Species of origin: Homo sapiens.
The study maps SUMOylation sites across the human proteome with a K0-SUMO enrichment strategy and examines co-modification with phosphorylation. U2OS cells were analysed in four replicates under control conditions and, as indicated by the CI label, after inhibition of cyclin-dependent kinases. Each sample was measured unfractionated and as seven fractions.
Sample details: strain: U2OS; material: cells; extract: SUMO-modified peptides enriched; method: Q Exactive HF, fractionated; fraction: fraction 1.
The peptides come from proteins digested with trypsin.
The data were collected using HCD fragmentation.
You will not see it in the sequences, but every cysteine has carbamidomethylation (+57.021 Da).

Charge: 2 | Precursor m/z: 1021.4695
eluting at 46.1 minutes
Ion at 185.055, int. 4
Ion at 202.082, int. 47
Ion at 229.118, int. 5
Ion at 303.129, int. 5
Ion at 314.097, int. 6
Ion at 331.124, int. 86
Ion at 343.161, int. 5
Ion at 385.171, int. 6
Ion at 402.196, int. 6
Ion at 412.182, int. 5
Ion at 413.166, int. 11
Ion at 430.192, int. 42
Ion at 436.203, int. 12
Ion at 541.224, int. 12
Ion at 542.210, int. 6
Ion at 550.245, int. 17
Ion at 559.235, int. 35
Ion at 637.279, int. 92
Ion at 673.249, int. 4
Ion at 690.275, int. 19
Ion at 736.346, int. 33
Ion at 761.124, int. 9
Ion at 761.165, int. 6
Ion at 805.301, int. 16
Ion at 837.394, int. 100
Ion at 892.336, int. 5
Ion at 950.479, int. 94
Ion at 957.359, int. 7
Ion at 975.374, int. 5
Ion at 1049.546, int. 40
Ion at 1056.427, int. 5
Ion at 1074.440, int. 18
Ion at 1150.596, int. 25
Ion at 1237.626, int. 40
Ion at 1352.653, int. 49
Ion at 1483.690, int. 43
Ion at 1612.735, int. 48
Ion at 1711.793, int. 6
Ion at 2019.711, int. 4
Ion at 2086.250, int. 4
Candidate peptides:
1. SNEVEMDSTVITVSNSSDK: very high
Elemental formula: C81H136N22O37S | Monoisotopic mass: 2040.9157 Da | Error: +4.3 ppm | Explained intensity: 96% | Observed mass: 2040.924 Da | Residues the ladder does not order: S1-N2, S16-K19
Ions assigned:
b2-NH3 185.055
b2 202.082
EV internal 229.118
a3 303.129
b3-NH3 314.097
b3 331.124
NEV internal 343.161
a4 402.196
b4-H2O 412.182
b4-NH3 413.166
b4 430.192
y4 436.203
b5-H2O 541.224
b5-NH3 542.210
y5 550.245
b5 559.235
y6 637.279
b6-NH3 673.249
b6 690.275
y7 736.346
b7 805.301
y8 837.394
b8 892.336
y9 950.479
b9-H2O 975.374
y10 1049.546
b10-H2O 1074.440
y11 1150.596
y12 1237.626
y13 1352.653
y14 1483.690
y15 1612.735
y16 1711.793